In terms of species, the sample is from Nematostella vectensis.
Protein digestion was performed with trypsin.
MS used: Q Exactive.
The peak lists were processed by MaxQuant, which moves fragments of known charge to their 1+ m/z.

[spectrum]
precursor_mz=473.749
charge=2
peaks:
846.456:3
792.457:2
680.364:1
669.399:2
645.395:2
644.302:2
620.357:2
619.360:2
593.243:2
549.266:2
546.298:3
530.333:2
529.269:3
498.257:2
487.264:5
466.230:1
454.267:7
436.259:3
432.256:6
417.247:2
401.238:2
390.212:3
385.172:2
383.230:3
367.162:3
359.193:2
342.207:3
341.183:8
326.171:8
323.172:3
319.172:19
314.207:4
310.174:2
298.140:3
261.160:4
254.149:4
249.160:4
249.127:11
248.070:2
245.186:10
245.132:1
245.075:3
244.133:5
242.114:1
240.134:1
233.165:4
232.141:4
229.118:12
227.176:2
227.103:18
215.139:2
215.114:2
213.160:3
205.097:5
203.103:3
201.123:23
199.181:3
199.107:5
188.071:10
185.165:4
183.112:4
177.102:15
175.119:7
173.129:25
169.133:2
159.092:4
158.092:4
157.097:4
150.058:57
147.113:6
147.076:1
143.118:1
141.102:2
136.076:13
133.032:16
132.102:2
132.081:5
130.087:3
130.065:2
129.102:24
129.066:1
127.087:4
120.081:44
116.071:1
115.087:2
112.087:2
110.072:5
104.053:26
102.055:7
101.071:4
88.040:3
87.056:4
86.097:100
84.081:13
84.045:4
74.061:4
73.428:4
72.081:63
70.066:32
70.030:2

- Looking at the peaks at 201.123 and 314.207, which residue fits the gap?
  Peak-to-peak difference 113.084; matches leucine or isoleucine (L/I), residue mass 113.084.

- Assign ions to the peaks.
  150.06 = y_1 +M | 249.13 = y_2 +V | 201.12 = b_2 +TV | 314.21 = b_3 +L | 401.24 = b_4 +S | 183.11 = b_2-H2O | 383.23 = b_4-H2O | 454.27 = b_5-H2O | 680.36 = b_7-H2O | 74.06 = a_1 | 173.13 = a_2 | 185.17 = internal-VL-CO | 199.11 = internal-PE-CO | 213.16 = internal-VL | 227.10 = internal-PE | 229.12 = internal-EV | 298.14 = internal-APE | 326.17 = internal-PEV | 385.17 = internal-SAPE | 70.07 = imm(P) | 72.08 = imm(V) | 84.05 = imm(E-H2O) | 86.10 = imm(L/I) | 102.06 = imm(E) | 104.05 = imm(M)

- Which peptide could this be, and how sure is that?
  TVLSAPEVM (fairly high, 95%)

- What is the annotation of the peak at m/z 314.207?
  m/z 314.207 is labelled b_3, which refers to the first 3 residues (TVL), charge 1+.

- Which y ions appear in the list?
  y1 and y2.